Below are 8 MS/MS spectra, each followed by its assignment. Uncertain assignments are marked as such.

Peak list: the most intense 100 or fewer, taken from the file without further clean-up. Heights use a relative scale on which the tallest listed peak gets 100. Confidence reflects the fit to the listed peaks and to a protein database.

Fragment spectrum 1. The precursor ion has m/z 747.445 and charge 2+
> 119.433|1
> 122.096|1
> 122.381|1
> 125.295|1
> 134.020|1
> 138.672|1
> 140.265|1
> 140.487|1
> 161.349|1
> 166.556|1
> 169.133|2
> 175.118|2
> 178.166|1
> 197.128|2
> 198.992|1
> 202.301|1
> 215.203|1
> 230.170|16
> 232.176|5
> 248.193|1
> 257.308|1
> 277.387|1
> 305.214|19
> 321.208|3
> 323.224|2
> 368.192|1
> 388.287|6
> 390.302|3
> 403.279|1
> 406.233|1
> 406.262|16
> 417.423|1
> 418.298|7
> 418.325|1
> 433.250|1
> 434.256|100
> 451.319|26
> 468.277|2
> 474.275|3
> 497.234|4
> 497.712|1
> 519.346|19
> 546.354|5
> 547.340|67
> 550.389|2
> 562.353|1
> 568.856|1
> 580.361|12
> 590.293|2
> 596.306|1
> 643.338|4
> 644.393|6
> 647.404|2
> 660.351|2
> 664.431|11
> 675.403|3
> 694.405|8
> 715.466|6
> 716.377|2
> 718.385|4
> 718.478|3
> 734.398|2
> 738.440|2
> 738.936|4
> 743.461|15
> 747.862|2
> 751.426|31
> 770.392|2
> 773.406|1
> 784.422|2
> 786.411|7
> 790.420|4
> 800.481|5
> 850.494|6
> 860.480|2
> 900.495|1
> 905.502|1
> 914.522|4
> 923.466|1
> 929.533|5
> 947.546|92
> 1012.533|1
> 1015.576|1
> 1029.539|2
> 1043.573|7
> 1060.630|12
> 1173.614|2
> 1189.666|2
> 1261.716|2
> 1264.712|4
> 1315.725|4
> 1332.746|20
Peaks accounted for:
451.319,y1 +K[+304.2071]
580.361,y2 +E
694.405,y3 +N
751.426,y4 +G
850.494,y5 +V
947.546,y6 +P
474.275,y6(2+)
1060.630,y7 +I
434.256,b1 +[+304.2071]-E
547.340,b2 +I
644.393,b3 +P
743.461,b4 +V
800.481,b5 +G
914.522,b6 +N
1043.573,b7 +E
562.353,y2-H2O
734.398,y4-NH3
929.533,y6-H2O
406.262,a1
519.346,a2
715.466,a4
1015.576,a7
738.440,precursor-H2O(2+)
738.936,precursor-NH3(2+)
169.133,internal PV-CO
197.128,internal PV
368.192,internal PVGN
497.234,internal PVGNE
305.214,tag ion
Candidate peptides:
* [+304.2071]-EIPVGNEK[+304.2071]: confident
Share of listed intensity explained: 74%
Bonds covered: 7 of 7
Protein's organism: Mus musculus

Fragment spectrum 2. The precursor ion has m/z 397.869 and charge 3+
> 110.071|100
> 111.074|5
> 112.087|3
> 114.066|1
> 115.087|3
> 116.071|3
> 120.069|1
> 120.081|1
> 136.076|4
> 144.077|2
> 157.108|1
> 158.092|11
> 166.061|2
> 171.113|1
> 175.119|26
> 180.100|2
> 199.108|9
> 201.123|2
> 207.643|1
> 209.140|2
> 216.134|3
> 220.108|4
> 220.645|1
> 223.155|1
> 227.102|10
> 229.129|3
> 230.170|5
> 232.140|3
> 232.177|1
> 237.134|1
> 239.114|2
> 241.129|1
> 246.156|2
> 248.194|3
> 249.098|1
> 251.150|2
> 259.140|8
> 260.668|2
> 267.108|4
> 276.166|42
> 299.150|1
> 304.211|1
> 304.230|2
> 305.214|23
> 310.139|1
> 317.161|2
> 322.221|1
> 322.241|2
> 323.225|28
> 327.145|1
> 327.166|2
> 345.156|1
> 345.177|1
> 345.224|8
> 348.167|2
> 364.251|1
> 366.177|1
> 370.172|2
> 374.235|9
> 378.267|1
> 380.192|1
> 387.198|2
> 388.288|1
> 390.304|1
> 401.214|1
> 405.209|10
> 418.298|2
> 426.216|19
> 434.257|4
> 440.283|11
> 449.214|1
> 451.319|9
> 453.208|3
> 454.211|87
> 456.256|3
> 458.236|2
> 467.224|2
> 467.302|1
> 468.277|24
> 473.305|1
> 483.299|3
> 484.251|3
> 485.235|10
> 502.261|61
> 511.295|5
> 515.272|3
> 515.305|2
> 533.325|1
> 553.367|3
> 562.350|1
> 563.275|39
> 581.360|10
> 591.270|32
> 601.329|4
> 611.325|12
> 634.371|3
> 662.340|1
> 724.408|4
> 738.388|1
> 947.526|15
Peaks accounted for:
175.119,y1 +R
276.166,y2 +T
405.209,y3 +E
502.261,y4 +P
601.329,y5 +V
738.388,y6 +H
454.211,b1 +[+304.2071]-C[+45.9877]
591.270,b2 +H
157.108,y1-H2O
158.092,y1-NH3
259.140,y2-NH3
387.198,y3-H2O
484.251,y4-H2O
485.235,y4-NH3
426.216,a1
563.275,a2
662.340,a3
199.108,internal PE-CO
209.140,internal HV-CO
227.102,internal PE
237.134,internal HV
110.071,imm H
112.087,imm R-NH3
305.214,tag ion
111.074,imm H iso1
Candidate peptides:
* [+304.2071]-C[+45.9877]HVPETR: fairly confident
Protein's organism: Mus musculus

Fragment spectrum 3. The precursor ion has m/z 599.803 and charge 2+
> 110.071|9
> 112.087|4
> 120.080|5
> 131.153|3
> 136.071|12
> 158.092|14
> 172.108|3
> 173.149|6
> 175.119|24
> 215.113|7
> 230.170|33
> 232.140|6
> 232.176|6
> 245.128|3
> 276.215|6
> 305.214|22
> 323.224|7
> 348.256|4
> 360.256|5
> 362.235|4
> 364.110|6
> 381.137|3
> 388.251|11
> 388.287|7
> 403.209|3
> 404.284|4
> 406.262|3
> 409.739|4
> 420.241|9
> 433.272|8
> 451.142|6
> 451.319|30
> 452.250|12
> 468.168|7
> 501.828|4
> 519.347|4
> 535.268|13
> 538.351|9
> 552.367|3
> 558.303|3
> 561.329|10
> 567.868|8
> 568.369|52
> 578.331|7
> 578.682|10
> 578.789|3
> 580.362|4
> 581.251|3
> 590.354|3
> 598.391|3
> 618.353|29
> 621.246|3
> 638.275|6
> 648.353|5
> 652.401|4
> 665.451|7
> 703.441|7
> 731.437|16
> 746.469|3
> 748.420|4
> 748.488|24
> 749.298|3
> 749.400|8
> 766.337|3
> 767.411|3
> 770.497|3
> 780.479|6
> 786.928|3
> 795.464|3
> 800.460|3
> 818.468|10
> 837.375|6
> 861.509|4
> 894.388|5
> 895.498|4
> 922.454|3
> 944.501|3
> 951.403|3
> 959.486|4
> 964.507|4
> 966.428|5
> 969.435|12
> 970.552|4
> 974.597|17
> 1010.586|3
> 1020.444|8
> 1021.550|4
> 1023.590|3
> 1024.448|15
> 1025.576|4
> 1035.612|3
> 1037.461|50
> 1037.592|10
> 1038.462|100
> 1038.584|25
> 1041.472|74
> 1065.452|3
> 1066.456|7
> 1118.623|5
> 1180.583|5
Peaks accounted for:
175.119,y1 +R
232.140,y2 +G
381.137,y3 +C[+45.9877]
468.168,y4 +S
581.251,y5 +I
638.275,y6 +G
766.337,y7 +Q
837.375,y8 +A
362.235,b1 +[+304.2071]-G
433.272,b2 +A
561.329,b3 +Q
618.353,b4 +G
731.437,b5 +I
818.468,b6 +S
158.092,y1-NH3
215.113,y2-NH3
364.110,y3-NH3
451.142,y4-NH3
621.246,y6-NH3
800.460,b6-H2O
590.354,a4
703.441,a5
112.087,imm R-NH3
305.214,tag ion
Candidate peptides:
* [+304.2071]-GAQGISC[+45.9877]GR: fairly confident
Protein's organism: Mus musculus

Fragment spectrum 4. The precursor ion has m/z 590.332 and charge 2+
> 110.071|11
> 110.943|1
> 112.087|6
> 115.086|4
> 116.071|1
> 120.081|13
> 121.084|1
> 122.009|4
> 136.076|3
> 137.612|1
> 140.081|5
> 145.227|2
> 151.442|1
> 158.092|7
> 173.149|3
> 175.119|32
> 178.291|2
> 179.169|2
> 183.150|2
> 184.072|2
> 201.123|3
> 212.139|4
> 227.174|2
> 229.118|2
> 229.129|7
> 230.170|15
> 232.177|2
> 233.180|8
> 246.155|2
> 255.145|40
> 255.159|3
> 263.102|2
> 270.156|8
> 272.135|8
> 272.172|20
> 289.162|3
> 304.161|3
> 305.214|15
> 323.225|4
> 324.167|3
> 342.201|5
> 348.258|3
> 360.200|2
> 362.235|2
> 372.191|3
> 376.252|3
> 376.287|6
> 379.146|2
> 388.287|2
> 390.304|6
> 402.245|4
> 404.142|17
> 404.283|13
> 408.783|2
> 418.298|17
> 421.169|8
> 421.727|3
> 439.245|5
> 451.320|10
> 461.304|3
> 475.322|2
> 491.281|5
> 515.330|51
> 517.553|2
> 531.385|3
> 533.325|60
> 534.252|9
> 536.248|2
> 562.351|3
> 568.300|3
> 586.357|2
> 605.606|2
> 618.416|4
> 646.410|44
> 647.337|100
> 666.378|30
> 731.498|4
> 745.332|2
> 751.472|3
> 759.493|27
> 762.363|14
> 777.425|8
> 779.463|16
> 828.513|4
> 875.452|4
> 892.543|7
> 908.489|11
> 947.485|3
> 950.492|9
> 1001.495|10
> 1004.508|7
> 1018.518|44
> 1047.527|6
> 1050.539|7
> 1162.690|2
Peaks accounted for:
175.119,y1 +R
272.172,y2 +P
421.169,y3 +C[+45.9877]
534.252,y4 +I
647.337,y5 +I
762.363,y6 +D
418.298,b1 +[+304.2071]-L
533.325,b2 +D
646.410,b3 +I
759.493,b4 +I
908.489,b5 +C[+45.9877]
158.092,y1-NH3
255.145,y2-NH3
404.142,y3-NH3
745.332,y6-NH3
390.304,a1
618.416,a3
731.498,a4
201.123,internal DI-CO
227.174,internal II
229.118,internal DI
342.201,internal DII
112.087,imm R-NH3
305.214,tag ion
Candidate peptides:
* [+304.2071]-LDIIC[+45.9877]PR: tentative
* [+304.2071]-LDLLC[+45.9877]PR: tentative

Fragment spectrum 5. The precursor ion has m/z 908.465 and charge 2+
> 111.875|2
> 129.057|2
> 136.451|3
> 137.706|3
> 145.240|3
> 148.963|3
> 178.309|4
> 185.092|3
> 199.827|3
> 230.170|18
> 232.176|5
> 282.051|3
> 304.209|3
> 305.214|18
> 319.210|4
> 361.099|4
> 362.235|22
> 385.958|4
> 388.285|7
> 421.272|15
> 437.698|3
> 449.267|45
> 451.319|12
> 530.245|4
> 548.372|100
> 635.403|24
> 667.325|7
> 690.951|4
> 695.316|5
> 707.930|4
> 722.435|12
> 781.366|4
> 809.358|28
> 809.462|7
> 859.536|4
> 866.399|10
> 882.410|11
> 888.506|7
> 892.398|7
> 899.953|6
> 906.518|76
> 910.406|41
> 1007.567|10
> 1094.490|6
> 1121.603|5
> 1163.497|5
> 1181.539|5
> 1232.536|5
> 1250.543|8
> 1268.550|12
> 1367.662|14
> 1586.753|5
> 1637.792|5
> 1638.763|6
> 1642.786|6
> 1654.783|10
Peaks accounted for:
451.319,y1 +K[+304.2071]
548.372,y2 +P
635.403,y3 +S
722.435,y4 +S
809.462,y5 +S
906.518,y6 +P
1007.567,y7 +T
1121.603,y8 +N
1367.662,y10 +PC[+45.9877]
362.235,b1 +[+304.2071]-G
449.267,b2 +S
695.316,b4 +PC[+45.9877]
809.358,b5 +N
910.406,b6 +T
1094.490,b8 +PS
1268.550,b10 +SS
888.506,y6-H2O
892.398,b6-H2O
1250.543,b10-H2O
421.272,a2
667.325,a4
781.366,a5
882.410,a6
899.953,precursor-NH3(2+)
185.092,internal SP
361.099,internal PC[+45.9877]N
305.214,tag ion
Candidate peptides:
* [+304.2071]-GSPC[+45.9877]NTPSSSPK[+304.2071]: fairly confident
Protein's organism: Mus musculus

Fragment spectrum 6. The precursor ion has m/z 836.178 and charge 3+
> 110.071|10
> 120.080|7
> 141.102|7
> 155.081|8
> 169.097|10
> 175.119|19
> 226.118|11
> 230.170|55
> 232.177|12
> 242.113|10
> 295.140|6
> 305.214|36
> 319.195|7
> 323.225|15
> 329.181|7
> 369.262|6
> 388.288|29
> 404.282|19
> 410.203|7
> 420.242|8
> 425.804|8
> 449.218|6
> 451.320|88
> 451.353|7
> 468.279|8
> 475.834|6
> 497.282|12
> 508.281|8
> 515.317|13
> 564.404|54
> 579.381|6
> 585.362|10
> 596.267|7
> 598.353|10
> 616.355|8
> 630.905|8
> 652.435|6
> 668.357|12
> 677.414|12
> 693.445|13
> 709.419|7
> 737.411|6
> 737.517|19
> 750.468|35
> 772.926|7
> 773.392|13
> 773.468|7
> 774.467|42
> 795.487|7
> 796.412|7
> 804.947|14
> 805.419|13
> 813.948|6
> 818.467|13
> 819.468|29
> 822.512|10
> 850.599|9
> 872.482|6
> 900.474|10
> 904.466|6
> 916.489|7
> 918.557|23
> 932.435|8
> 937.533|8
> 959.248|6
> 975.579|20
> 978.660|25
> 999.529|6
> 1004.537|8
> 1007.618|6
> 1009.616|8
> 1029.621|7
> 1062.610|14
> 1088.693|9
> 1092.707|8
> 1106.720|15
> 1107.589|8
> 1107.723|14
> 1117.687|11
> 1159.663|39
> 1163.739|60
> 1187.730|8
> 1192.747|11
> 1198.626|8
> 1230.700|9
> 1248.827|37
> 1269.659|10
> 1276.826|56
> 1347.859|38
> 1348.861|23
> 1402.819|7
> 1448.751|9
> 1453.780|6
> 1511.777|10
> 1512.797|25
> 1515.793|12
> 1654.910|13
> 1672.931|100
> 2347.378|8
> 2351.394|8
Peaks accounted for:
451.320,y1 +K[+304.2071]
564.404,y2 +L
693.445,y3 +E
750.468,y4 +G
918.557,y6 +PA
975.579,y7 +G
1062.610,y8 +S
1159.663,y9 +P
1230.700,y10 +A
737.517,b1 +[+304.2071]-K[+304.2071]
369.262,b1(2+)
850.599,b2 +L
425.804,b2(2+)
978.660,b3 +Q
1106.720,b4 +Q
1163.739,b5 +G
1276.826,b6 +I
1347.859,b7 +A
1248.827,a6
226.118,internal GPA
242.113,internal PSG
410.203,internal PSGPA
305.214,tag ion
1107.723,b4 iso1
1348.861,b7 iso1
Candidate peptides:
* [+304.2071]-K[+304.2071]LQQGIAPSGPAGELK[+304.2071]: confident
Share of listed intensity explained: 43%
Bonds covered: 14 of 15
Protein's organism: Mus musculus

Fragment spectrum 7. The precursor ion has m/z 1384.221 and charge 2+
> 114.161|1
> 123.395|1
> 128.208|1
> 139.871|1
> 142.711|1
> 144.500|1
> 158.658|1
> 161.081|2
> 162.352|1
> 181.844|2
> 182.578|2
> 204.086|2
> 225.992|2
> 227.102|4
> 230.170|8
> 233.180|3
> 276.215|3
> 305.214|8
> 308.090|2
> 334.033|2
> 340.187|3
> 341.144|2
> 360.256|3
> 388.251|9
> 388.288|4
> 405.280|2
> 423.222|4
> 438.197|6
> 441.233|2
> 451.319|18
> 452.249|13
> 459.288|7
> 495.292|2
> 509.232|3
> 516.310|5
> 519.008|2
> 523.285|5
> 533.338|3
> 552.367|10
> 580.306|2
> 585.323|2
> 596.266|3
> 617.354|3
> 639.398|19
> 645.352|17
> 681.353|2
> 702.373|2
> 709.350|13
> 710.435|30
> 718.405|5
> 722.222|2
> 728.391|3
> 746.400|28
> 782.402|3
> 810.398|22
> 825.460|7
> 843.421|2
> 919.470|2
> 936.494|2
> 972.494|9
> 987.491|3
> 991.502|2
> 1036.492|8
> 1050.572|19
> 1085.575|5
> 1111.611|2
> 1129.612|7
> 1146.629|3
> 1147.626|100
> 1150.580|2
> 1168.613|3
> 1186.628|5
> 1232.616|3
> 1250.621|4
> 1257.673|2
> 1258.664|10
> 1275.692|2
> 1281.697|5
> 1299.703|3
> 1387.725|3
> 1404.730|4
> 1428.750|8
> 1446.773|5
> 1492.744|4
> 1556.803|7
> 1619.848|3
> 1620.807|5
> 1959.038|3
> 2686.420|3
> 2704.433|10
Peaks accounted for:
451.319,y1 +K[+304.2071]
552.367,y2 +T
639.398,y3 +S
710.435,y4 +A
825.460,y5 +D
1050.572,y7 +PQ
1147.626,y8 +P
1275.692,y9 +Q
1404.730,y10 +E
452.249,b1 +[+304.2071]-M[+15.9949]
523.285,b2 +A
580.306,b3 +G
709.350,b4 +E
810.398,b5 +T
1036.492,b7 +PE
1250.621,b9 +LT
1492.744,b11 +LE
1620.807,b12 +Q
936.494,y6-NH3
1129.612,y8-H2O
1257.673,y9-H2O
1258.664,y9-NH3
459.288,b2-CH4SO
516.310,b3-CH4SO
645.352,b4-CH4SO
746.400,b5-CH4SO
972.494,b7-CH4SO
1085.575,b8-CH4SO
1186.628,b9-CH4SO
1232.616,b9-H2O
1299.703,b10-CH4SO
1428.750,b11-CH4SO
1556.803,b12-CH4SO
495.292,a2
681.353,a4
782.402,a5
227.102,internal PE
340.187,internal PEL
341.144,internal PQD
438.197,internal PPQD
441.233,internal TPEL
509.232,internal PPQDA
596.266,internal PPQDAS
305.214,tag ion
Candidate peptides:
* [+304.2071]-M[+15.9949]AGETPELTLEQPPQDASTK[+304.2071]: confident
Share of listed intensity explained: 77%
Bonds covered: 16 of 19

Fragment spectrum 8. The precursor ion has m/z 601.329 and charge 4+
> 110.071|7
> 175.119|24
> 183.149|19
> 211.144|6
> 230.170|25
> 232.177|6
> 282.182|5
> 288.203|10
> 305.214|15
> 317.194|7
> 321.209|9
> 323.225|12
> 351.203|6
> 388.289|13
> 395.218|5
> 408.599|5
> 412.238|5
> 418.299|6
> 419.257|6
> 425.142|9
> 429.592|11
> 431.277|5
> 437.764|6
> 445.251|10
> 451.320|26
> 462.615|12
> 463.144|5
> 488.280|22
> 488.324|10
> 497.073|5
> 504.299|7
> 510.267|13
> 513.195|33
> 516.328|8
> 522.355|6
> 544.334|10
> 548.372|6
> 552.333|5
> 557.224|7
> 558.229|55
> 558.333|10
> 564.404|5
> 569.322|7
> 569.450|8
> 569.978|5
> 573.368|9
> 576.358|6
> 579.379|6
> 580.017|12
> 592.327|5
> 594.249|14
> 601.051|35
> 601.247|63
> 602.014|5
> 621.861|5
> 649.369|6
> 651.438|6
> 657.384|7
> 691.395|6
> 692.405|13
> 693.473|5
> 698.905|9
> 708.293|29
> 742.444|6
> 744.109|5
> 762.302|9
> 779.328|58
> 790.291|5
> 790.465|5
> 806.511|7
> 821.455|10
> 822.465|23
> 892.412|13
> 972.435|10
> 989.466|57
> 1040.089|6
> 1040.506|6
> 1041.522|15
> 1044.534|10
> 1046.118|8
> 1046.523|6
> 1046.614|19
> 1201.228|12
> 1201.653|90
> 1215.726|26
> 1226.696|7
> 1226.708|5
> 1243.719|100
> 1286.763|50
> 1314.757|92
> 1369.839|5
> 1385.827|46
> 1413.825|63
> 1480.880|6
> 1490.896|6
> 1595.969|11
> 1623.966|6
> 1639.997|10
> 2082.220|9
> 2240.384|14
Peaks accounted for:
175.119,y1 +R
317.194,y3 +AA
445.251,y4 +Q
594.249,y5 +C[+45.9877]
708.293,y6 +N
779.328,y7 +A
892.412,y8 +I
989.466,y9 +P
437.764,b4(2+)
558.333,b6(2+) +QI
1243.719,b7 +Q
1314.757,b8 +A
1413.825,b9 +V
504.299,b10(3+) +P
1623.966,b11 +I
762.302,y7-NH3
972.435,y9-NH3
1226.696,b7-NH3
649.369,b8-NH3(2+)
698.905,b9-NH3(2+)
1215.726,a7
1286.763,a8
1385.827,a9
1595.969,a11
1201.653,precursor(2+)
282.182,internal PIA
463.144,internal ANC[+45.9877]Q
305.214,tag ion
Candidate peptides:
* [+304.2071]-RRQEQIQAVPIANC[+45.9877]QAAR: fairly confident
Protein's organism: Mus musculus

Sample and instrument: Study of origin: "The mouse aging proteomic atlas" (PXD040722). The sample was taken from Mus musculus. The protease used was trypsin. The instrument used was Orbitrap Fusion Lumos.